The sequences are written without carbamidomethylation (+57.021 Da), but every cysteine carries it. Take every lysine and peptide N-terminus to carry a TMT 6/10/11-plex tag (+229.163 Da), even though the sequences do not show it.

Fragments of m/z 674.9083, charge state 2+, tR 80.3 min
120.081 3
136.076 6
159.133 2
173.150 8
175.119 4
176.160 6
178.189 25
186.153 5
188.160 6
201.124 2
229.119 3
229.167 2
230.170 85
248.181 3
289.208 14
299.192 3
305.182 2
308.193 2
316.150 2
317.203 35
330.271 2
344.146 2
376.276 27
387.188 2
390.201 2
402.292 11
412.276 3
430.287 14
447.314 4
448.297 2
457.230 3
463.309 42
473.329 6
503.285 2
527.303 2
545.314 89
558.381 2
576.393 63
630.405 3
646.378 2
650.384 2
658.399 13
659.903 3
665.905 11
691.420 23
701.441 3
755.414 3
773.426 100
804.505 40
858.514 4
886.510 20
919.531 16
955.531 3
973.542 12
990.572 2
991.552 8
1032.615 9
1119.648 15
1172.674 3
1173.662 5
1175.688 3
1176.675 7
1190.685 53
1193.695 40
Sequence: SLDLDISK
Reliability: confident, 99%
Molecular formula: C54[13C]8H107N11[15N]2O19
Theoretical neutral mass: 1347.8015 Da
Bonds covered: 7 of 7
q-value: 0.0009
Protein's organism: Homo sapiens
Precursor neutral mass: 1347.802 Da
Order not shown by the fragments: none
Interpreted peaks: y1 = 376.276; y2 = 463.309; y3 = 576.393; y4 = 691.420; y5 = 804.505; y6 = 919.531; y7 = 1032.615; b1 = 317.203; b2 = 430.287; b3 = 545.314; b4 = 658.399; b5 = 773.426; b6 = 886.510; b7 = 973.542; y3-H2O = 558.381; b2-H2O = 412.276; b3-H2O = 527.303; b5-H2O = 755.414; b7-H2O = 955.531; a1 = 289.208; a2 = 402.292; a4 = 630.405; a6 = 858.514; parent-H2O++ = 665.905; int IS = 201.124; int LD = 229.119; int DIS = 316.150; int DLD = 344.146; int LDLD = 457.230; cleaved tag = 230.170

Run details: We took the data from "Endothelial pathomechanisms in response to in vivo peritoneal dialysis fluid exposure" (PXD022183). The sample was taken from Homo sapiens. Micro-dissected arteriolar rings lysed in urea/thiourea/CHAPS buffer, FASP tryptic digestion, TMT 10-plex labelling, pooled, high-pH reverse-phase offline fractionation, low-pH nano-LC-MS/MS with data-dependent top-15 HCD on Orbitrap. Proteolysis was carried out with trypsin. Peptides were fragmented with HCD and the spectra were recorded on Q Exactive.